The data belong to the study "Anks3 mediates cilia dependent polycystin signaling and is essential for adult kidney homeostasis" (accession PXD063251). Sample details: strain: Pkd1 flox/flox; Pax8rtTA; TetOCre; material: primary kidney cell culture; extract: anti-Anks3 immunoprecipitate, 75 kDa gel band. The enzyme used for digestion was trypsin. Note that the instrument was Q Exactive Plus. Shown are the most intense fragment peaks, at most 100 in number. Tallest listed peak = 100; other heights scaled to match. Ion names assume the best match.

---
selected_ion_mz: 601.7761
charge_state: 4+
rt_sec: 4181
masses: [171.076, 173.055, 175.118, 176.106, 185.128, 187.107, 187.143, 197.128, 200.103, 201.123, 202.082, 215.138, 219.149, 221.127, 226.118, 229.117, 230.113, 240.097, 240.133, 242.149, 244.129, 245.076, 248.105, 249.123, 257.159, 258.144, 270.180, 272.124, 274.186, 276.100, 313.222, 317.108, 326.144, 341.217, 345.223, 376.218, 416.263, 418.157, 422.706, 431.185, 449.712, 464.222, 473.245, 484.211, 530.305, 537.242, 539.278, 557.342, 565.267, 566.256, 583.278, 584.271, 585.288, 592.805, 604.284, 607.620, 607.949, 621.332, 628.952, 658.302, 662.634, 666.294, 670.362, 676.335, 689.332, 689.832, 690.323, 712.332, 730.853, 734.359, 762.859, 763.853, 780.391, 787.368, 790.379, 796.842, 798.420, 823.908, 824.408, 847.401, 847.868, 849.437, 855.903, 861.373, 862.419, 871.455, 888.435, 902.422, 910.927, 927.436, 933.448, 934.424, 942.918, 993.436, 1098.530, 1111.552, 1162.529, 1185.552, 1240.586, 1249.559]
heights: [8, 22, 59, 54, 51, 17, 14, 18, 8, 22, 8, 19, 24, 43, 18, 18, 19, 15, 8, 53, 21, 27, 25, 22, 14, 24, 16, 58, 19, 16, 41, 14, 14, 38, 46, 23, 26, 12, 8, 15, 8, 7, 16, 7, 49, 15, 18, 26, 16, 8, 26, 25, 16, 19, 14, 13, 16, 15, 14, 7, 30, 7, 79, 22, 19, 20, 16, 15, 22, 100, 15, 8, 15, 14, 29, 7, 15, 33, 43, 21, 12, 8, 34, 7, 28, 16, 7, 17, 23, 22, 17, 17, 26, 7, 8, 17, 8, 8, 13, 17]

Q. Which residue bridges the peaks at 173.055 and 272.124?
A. It works out to 99.069, which fits valine (V) (residue mass 99.068).

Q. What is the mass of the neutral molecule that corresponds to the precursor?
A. The expression (m/z − 1.00728) × 4 evaluates to 2403.075 Da.

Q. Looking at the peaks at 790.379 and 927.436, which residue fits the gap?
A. A residue mass of 137.059, that of histidine (H), matches the observed gap of 137.057.

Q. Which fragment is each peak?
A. 173.055 is b2; 226.118 is y5 3+; 244.129 is a3; 257.159 is y2-H2O; 258.144 is y2-NH3; 272.124 is b3; 376.218 is y3; 464.222 is y7 2+; 539.278 is y4; 628.952 is y15 3+; 662.634 is y16 3+; 676.335 is y5; 689.332 is y11 2+; 689.832 is y11 2+ iso1; 730.853 is y12-CH4SO 2+; 762.859 is y12 2+; 790.379 is y6; 847.401 is y14-NH3 2+; 855.903 is y14 2+; 910.927 is y15-CH4SO 2+; 927.436 is y7; 934.424 is y15-NH3 2+; 942.918 is y15 2+; 993.436 is y16 2+; 1111.552 is y9; 1240.586 is y10

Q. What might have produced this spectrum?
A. GDVFTC(pam)SVM(ox)HEALHNHYTQK, fairly confident

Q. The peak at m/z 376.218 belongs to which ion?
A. The ion observed at m/z 376.218 is y3. It represents the last 3 residues (TQK), charge 1+.